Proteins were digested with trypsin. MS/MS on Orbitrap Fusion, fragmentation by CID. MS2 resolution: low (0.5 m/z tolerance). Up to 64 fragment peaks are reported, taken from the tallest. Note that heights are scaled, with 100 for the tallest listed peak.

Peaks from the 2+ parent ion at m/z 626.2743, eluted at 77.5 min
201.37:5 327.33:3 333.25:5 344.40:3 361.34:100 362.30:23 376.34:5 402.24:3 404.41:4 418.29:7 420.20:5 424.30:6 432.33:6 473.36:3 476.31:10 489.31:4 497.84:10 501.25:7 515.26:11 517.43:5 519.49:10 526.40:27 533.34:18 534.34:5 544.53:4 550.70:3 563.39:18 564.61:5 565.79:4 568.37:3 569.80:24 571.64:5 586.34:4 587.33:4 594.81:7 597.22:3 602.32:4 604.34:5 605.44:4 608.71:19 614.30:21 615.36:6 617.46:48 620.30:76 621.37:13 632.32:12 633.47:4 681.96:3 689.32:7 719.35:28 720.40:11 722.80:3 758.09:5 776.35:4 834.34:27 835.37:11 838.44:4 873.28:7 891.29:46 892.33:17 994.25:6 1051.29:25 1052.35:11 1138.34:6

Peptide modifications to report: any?
Yes, this peptide carries carbamidomethylation on C4.

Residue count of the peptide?
Residue count: 11.

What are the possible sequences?
LSGC[+57.0215]DVGSDWR (prob. 0.99)

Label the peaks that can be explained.
361.34 -> y2; 362.30 -> y2 iso1; 418.29 -> b4; 476.31 -> y3; 497.84 -> y8 2+; 515.26 -> b5-H2O; 526.40 -> y9 2+; 533.34 -> b5; 534.34 -> b5 iso1; 563.39 -> y4; 569.80 -> y10 2+; 602.32 -> y5-H2O; 604.34 -> a6; 614.30 -> b6-H2O; 615.36 -> b6-H2O iso1; 617.46 -> precursor-H2O 2+; 620.30 -> y5; 621.37 -> y5 iso1; 632.32 -> b6; 633.47 -> b6 iso1; 689.32 -> b7; 719.35 -> y6; 720.40 -> y6 iso1; 776.35 -> b8; 834.34 -> y7; 835.37 -> y7 iso1; 873.28 -> b9-H2O; 891.29 -> b9; 892.33 -> b9 iso1; 1051.29 -> y9; 1052.35 -> y9 iso1

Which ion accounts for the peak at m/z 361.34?
m/z 361.34 is identified as y2, representing the last 2 residues (WR), charge 1+.

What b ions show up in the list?
b4, b5, b6, b7, b8 and b9.

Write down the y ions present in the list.
y2, y3, y4, y5, y6, y7, y8, y9 and y10.